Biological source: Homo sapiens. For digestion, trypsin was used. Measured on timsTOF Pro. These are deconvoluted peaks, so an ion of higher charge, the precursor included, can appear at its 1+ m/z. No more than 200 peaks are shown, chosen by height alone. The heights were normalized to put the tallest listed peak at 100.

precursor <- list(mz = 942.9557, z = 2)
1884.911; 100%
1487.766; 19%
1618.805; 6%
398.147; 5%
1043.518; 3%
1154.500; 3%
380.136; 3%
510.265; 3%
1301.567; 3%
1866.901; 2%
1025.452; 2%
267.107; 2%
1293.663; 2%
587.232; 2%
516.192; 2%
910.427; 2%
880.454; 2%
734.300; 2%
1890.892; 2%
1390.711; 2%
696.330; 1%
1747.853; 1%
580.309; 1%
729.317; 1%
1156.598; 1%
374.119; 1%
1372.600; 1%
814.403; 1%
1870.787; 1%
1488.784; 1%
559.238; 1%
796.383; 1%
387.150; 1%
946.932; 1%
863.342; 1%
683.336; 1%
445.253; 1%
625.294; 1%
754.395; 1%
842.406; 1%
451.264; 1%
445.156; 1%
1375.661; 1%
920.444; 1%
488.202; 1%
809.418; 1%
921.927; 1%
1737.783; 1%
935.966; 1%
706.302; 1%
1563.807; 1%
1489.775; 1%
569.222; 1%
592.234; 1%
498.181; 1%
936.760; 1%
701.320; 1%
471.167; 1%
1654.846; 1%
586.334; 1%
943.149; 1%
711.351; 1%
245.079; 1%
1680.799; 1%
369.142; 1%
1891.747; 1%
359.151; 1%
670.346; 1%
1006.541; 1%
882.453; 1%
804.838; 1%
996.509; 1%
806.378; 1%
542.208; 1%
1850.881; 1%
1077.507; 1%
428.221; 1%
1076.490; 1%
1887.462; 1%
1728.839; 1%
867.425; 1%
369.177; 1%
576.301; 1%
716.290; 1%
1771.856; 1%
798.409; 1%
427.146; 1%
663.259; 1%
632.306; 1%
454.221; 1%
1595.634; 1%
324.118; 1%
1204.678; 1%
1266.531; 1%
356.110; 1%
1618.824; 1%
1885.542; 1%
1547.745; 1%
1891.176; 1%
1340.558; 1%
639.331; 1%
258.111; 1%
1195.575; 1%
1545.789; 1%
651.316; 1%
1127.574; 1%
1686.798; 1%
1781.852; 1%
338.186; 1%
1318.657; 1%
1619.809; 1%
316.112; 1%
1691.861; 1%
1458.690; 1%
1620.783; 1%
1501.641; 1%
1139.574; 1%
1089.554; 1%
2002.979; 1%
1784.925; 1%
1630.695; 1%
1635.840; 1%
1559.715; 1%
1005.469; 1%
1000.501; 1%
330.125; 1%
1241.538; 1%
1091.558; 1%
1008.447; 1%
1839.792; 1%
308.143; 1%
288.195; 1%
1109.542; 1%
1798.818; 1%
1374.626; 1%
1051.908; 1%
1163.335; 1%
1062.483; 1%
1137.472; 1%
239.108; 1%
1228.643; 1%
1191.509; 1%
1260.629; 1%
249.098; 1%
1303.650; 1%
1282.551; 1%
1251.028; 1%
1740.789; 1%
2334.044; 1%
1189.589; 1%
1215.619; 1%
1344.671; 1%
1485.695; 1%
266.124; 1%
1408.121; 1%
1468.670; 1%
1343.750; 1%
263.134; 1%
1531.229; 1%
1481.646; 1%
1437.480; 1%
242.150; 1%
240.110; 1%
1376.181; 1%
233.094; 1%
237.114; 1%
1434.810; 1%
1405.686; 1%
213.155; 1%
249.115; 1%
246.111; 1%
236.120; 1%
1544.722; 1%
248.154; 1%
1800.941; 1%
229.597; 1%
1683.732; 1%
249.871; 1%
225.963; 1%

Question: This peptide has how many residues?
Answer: Length: 16 residues.

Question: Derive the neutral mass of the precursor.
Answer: In daltons, 1883.897, from (m/z − 1.00728) × 2.

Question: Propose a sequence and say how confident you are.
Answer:
  HEMPPHIYAIADTAYR [firm, 99%]

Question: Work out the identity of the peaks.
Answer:
249.098: b2-H2O
267.107: b2
338.186: y2
380.136: b3-H2O
398.147: b3
445.253: internal PPHI
510.265: y4
625.294: y5
696.330: y6
701.320: a6
729.317: b6
809.418: y7
814.403: a7
842.406: b7
880.454: y8
1005.469: b8
1043.518: y9
1076.490: b9
1139.574: y10-NH3
1156.598: y10
1189.589: b10
1260.629: b11
1293.663: y11
1375.661: b12
1390.711: y12
1458.690: b13-H2O
1487.766: y13
1547.745: b14
1618.805: y14
1619.809: y14+i
1747.853: y15
1884.911: prec

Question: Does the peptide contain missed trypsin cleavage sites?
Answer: Zero.

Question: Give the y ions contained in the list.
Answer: y2, y4, y5, y6, y7, y8, y9, y10, y11, y12, y13, y14 and y15.